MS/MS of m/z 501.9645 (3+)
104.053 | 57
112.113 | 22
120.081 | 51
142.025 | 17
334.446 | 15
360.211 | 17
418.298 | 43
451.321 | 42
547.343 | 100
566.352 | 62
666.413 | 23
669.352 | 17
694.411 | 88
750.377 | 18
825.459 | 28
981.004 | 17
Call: (+304.21)-LEFMLDK(+304.21) - very strong
Mass error: +3.5 ppm | Explained intensity: 80% | Backbone bonds with an ion: 6 of 6 | Source protein: PDZ domain-containing protein 8 (Pdzd8, B9EJ80) | Taxon: Mus musculus | Stretches of unproven order: none
Interpreted peaks:
104.053,M immonium
120.081,F immonium
418.298,b1
451.321,y1
547.343,b2
566.352,y2
666.413,a3
694.411,b3
825.459,b4

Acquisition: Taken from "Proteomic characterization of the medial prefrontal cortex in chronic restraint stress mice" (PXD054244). The material is from Mus musculus. Sample conditions: material: medial prefrontal cortex. The proteins had been digested by trypsin. Spectra were acquired on Orbitrap Fusion Lumos.